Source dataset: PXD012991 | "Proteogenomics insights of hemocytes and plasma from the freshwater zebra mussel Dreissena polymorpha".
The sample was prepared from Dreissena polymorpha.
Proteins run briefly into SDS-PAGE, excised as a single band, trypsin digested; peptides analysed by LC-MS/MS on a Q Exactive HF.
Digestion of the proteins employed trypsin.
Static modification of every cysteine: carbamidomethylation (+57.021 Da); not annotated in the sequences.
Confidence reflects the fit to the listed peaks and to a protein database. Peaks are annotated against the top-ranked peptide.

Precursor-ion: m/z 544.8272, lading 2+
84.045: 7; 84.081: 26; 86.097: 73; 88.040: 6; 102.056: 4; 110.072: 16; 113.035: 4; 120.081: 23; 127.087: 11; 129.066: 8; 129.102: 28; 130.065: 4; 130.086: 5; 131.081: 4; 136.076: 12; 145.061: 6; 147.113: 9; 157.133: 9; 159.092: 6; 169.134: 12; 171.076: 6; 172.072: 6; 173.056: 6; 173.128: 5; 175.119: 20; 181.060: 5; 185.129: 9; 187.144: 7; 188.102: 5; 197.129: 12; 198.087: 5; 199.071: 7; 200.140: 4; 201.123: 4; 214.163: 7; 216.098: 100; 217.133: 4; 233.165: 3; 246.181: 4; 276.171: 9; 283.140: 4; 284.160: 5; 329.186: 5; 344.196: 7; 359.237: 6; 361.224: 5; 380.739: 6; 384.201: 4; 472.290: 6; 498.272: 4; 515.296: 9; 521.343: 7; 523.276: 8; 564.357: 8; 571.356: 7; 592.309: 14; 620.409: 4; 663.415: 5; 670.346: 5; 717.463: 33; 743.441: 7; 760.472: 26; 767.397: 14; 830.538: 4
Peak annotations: y1 +K = 147.11 | y2 +V = 246.18 | y5 +VFK(+43.01) = 663.42 | y6 +P = 760.47 | y6++ = 380.74 | b2 +TN = 216.10 | b3 +L = 329.19 | y1-H2O = 129.10 | y1-NH3 = 130.09 | y6-NH3 = 743.44 | b2-H2O = 198.09 | b2-NH3 = 199.07 | a2 = 188.10 | PV-CO internal = 169.13 | PV internal = 197.13 | PVF internal = 344.20 | PVFK(+43.01) internal = 515.30 | immonium K-NH3 = 84.08 | immonium L/I = 86.10 | immonium F = 120.08
Candidate sequences:
1) TNLPVFK(+43.01)VK 85%
Theoretical neutral mass: 1087.6390 Da
Mass error: +0.8 ppm
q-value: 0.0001
Protein: Sorting nexin-3 (DPMN_043234, A0A9D4D1Z1)
Residues: 53-61